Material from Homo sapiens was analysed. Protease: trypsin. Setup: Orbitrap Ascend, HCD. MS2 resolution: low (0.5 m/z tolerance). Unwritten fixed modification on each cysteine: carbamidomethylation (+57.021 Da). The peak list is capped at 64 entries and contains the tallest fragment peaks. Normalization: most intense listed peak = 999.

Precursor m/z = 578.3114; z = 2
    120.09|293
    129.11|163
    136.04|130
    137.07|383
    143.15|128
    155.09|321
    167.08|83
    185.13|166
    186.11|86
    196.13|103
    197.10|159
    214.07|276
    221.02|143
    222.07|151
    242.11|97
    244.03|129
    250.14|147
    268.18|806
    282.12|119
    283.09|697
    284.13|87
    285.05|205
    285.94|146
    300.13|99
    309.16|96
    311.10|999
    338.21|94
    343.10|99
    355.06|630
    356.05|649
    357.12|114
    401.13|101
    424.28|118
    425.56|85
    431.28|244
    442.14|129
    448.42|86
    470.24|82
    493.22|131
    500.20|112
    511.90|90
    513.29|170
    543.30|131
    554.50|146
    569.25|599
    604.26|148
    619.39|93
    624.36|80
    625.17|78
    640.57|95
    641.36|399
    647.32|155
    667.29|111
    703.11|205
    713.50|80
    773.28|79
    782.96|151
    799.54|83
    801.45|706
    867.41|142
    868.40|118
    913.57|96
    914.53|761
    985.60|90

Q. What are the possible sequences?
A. QLLCGAAVGTR(+10)
Match confidence: 0.99

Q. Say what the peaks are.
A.
mz,ion
167.08,y1-H2O
185.13,y1
214.07,a2
242.11,b2
268.18,y2-H2O
338.21,b3-NH3
343.10,y3
355.06,b3
424.28,y4-H2O
442.14,y4
513.29,y5
569.25,prec-H2O 2+
624.36,y7-NH3
641.36,y7
801.45,y8
914.53,y9